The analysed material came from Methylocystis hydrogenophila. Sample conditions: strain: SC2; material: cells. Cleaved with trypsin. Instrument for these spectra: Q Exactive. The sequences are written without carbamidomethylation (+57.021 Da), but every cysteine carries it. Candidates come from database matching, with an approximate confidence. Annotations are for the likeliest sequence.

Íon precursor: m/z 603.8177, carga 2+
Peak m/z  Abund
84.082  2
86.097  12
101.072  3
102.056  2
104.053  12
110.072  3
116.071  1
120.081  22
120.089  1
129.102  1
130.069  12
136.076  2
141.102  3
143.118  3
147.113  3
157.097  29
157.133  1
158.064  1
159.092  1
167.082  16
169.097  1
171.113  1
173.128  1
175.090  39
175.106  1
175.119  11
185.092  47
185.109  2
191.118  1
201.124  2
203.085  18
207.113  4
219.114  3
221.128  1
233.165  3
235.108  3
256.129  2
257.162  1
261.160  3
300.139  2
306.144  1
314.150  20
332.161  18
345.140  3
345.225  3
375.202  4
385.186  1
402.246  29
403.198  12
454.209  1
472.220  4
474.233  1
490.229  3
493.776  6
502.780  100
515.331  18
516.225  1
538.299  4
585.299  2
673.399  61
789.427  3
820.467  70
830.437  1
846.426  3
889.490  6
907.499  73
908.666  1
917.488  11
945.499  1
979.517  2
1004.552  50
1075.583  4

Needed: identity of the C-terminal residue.
Arginine (R)

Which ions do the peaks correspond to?
y1 = 175.119; y3 = 345.225; y4 = 402.246; y5 = 515.331; y7 = 673.399; y8 = 820.467; y9 = 907.499; y10 = 1004.552; y10++ = 502.780; y11 = 1075.583; y11++ = 538.299; b2 = 203.085; b3 = 300.139; y2-NH3 = 257.162; y9-H2O = 889.490; y10-H2O++ = 493.776; b5-H2O = 516.225; a2 = 175.090; AP-CO internal = 141.102; IG-CO internal = 143.118; PS-CO internal = 157.097; PS-H2O internal = 167.082; AP internal = 169.097; IG internal = 171.113; SI-CO internal = 173.128; PS internal = 185.092; FA-CO internal = 191.118; SI internal = 201.124; SF-CO internal = 207.113; FA internal = 219.114; SF internal = 235.108; APS internal = 256.129; SFA internal = 306.144; PSF-H2O internal = 314.150; PSF internal = 332.161; APSF internal = 403.198; PSFAS internal = 490.229; imm(L/I) = 86.097; imm(M) = 104.053; imm(F) = 120.081

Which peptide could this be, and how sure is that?
MAPSFASIGAVR
Confidence in the match: very high, 99%
Also possible: nothing close

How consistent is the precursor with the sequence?
The expected m/z is 603.8186, making the error -1.5 ppm.

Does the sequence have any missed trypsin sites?
No missed sites.

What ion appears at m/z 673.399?
m/z 673.399 is y7: the last 7 residues (ASIGAVR), charge 1+.